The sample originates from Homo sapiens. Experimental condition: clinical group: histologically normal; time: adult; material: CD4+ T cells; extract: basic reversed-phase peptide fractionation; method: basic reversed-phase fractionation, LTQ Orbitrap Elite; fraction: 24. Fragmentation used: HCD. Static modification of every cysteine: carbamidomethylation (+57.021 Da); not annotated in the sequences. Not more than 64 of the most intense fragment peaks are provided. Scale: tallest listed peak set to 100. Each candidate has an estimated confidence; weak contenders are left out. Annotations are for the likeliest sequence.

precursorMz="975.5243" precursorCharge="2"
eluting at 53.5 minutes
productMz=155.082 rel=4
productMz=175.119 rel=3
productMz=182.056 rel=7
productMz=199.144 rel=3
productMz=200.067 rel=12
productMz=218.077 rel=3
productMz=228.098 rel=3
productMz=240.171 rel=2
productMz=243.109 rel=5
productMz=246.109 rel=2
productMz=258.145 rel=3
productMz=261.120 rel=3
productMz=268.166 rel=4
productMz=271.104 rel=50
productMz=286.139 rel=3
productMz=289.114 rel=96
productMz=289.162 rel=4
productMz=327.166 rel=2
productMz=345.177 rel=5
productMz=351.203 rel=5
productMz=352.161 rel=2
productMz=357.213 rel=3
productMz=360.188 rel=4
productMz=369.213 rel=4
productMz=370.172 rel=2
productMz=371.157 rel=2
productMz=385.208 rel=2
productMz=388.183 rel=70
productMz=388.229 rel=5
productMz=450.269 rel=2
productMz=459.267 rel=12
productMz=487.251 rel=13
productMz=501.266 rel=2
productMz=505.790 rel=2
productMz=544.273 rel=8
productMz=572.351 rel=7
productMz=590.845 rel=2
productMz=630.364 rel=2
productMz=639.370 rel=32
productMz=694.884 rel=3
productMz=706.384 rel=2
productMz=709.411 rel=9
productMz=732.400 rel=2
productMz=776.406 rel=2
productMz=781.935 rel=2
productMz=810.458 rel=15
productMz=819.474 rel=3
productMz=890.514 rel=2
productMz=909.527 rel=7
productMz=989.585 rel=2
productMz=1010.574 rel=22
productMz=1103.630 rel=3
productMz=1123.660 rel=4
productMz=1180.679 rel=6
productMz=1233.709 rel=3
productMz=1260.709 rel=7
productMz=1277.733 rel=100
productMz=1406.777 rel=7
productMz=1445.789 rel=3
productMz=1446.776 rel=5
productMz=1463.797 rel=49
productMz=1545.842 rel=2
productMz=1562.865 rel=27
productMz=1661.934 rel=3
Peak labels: 175.12: y1, 289.16: y2, 388.23: y3, 459.27: y4, 572.35: y5, 709.41: y6, 810.46: y7, 909.53: y8, 1010.57: y9, 505.79: y9²⁺, 1123.66: y10, 1180.68: y11, 590.85: y11²⁺, 1277.73: y12, 639.37: y12²⁺, 1406.78: y13, 1463.80: y14, 732.40: y14²⁺, 1562.87: y15, 781.94: y15²⁺, 1661.93: y16, 218.08: b2, 289.11: b3, 388.18: b4, 487.25: b5, 544.27: b6, 1260.71: y12-NH3, 630.36: y12-H2O²⁺, 694.88: y13-H2O²⁺, 1445.79: y14-H2O, 1446.78: y14-NH3, 1545.84: y15-NH3, 200.07: b2-H2O, 271.10: b3-H2O, 370.17: b4-H2O, 261.12: a3, 360.19: a4, 155.08: int(PG), 199.14: int(VV), 258.15: int(SAV), 268.17: int(PGI), 286.14: int(VGE), 357.21: int(SAVV), 369.21: int(PGIT), 385.21: int(VVGE)
Proposed peptides:
  [Carbamyl]-SSAVVGEPGITVTHLAVNR	99%
Modifications: carbamylation on the N-terminus
Elemental formula: C83H140N26O28
Theoretical neutral mass: 1949.0330 Da
Error: +0.5 ppm
Species: Homo sapiens
Measured neutral mass: 1949.034 Da
Residues the ladder does not order: S1-S2